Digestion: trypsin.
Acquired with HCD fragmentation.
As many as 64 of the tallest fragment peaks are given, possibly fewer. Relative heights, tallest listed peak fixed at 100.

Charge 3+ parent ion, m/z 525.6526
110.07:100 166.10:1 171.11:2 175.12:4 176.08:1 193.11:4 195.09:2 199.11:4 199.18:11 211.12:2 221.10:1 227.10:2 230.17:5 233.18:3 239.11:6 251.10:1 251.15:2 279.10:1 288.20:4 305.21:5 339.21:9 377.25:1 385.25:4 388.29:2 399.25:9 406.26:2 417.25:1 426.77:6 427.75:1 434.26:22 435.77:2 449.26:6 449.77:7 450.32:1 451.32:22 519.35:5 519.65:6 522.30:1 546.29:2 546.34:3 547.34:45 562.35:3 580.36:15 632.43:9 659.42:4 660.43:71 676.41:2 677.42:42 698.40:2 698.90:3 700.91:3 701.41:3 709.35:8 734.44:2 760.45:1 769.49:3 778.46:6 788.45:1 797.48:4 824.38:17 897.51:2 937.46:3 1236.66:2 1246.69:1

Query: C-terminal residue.
That is lysine (K).

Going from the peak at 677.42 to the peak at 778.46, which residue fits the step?
The two peaks differ by 101.04; this matches threonine (T), residue mass 101.05.

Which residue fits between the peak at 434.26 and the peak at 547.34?
That is a gap of 113.08, so it matches leucine or isoleucine (L/I) (residue mass 113.08).

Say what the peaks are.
{"110.07": "imm(H)", "660.43": "b(3)", "547.34": "b(2)", "677.42": "y(3)", "434.26": "b(1)", "451.32": "y(1)", "580.36": "y(2)", "339.21": "y(3)(2+)", "632.43": "a(3)", "399.25": "b(4)(2+)", "449.77": "b(5)(2+)", "239.11": "internal HT", "449.26": "y(5)-18(2+)", "778.46": "y(4)", "519.65": "precursor-18(3+)", "305.21": "whole tag", "519.35": "a(2)", "797.48": "b(4)", "199.11": "internal TP", "562.35": "y(2)-18", "769.49": "a(4)", "406.26": "a(1)", "897.51": "y(5)-18", "227.10": "internal PE", "171.11": "internal TP-28", "251.15": "internal LH", "211.12": "internal HT-28", "221.10": "internal HT-18", "760.45": "y(4)-18"}

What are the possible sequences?
1) [TMTpro]-ELLHTPEK[TMTpro] (99%)